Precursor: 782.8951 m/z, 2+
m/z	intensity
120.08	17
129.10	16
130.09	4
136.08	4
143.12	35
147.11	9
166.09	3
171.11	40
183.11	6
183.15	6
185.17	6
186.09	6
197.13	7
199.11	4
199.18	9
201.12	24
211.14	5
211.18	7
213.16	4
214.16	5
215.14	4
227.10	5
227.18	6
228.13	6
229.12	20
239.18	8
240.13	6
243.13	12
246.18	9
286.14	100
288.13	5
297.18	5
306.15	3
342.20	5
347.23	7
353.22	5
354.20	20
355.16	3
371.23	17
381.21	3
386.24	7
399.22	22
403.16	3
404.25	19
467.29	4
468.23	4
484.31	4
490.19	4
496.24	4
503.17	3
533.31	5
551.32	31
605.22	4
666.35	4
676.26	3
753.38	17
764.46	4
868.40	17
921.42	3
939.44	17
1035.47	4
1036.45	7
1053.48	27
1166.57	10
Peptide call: GLDLLNADSDFGTVK (secure, 99%)
PTMs: none
Share of listed intensity explained: 77%
Bonds covered: 13 of 14
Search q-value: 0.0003
Measured neutral mass: 1563.776 Da
Order not fixed by the main ion series: G1-L2
Peak annotations: 120.08 Imm-F, 129.10 y1-H2O, 130.09 y1-NH3, 143.12 a2, 147.11 y1, 171.11 b2, 183.11 internal TV-H2O, 186.09 internal NA, 199.18 internal LL-CO, 201.12 internal TV, 227.18 internal LL, 228.13 internal LN, 229.12 internal LD, 246.18 y2, 286.14 b3, 288.13 internal FGT-H2O, 306.15 internal FGT, 342.20 internal LDL, 347.23 y3, 371.23 a4, 381.21 b4-H2O, 386.24 y4-H2O, 399.22 b4, 404.25 y4, 533.31 y5-H2O, 551.32 y5, 666.35 y6, 753.38 y7, 868.40 y8, 921.42 y9-H2O, 939.44 y9, 1035.47 y10-H2O, 1036.45 y10-NH3, 1053.48 y10, 1166.57 y11

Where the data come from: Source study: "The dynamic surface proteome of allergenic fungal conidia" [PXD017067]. Recorded for this sample: organism: Alternaria alternata; material: resting conidia. Digestion enzyme: trypsin. Spectra were acquired on Q Exactive.